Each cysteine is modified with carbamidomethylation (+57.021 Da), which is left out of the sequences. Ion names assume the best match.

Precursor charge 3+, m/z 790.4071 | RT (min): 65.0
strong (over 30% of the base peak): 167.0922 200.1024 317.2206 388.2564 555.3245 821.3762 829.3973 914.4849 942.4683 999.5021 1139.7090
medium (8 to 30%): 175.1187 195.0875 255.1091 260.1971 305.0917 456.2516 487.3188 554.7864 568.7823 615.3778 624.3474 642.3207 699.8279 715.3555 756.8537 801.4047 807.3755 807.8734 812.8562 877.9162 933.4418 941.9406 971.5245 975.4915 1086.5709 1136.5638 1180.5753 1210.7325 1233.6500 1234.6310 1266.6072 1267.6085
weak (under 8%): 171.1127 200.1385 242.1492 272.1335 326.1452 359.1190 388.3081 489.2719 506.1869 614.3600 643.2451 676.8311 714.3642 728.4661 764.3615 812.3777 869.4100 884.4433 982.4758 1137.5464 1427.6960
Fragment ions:
y_2	260.20
y_3	317.22
y_4	388.26
y_5	487.32
y_6	615.38
y_7	728.47
y_10	1086.57
y_11	1233.65
y_13 2+	714.36
b_2	272.13
b_4	456.25
b_5	555.32
b_6	715.36
b_7	829.40
b_8	942.47
b_9	999.50
b_10	1136.56
b_10 2+	568.78
b_11 2+	642.32
b_12 2+	699.83
b_13 2+	756.85
b_14 2+	821.38
b_15 2+	877.92
b_16 2+	941.94
b_2-NH3	255.11
b_3-NH3	326.15
b_7-NH3	812.38
b_9-NH3	982.48
b_11-NH3	1266.61
b_14-NH3 2+	812.86
b_15-NH3 2+	869.41
b_16-NH3 2+	933.44
a_7	801.40
a_8	914.48
internal-GH-CO	167.09
internal-IG	171.11
internal-GH	195.09
internal-IQ	242.15
internal-DNE	359.12
internal-FDNE	506.19
b_11-NH3 isotope	1267.61
ID: DRAIVCNIGHFDNEIQVAGLK (0.99)
Molecular formula: C102H165N31O32S
Monoisotopic mass: 2368.1958 Da
Precursor mass error: +1.6 ppm
Matched intensity: 77%
Precursor neutral mass: 2368.199 Da
Residues the ladder does not order: D1-R2, A3-I4, L20-K21

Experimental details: The specimen is from Hyphomicrobium sp. MC8b. The protease here was trypsin. What were the spectra measured on? Q Exactive HF.